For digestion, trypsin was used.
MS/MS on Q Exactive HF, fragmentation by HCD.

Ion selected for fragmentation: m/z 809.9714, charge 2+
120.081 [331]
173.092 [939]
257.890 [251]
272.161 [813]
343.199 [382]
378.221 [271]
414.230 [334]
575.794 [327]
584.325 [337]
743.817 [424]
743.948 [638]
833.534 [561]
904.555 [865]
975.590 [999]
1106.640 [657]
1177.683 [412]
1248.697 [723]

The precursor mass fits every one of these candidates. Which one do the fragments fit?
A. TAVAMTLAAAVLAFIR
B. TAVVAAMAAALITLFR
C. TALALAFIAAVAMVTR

Chosen: B (TAVVAAMAAALITLFR).

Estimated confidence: 99%
Peak assignments:
120.081 immonium F
173.092 b2
272.161 b3
833.534 y7
904.555 y8
975.590 y9
1106.640 y10
1177.683 y11
1248.697 y12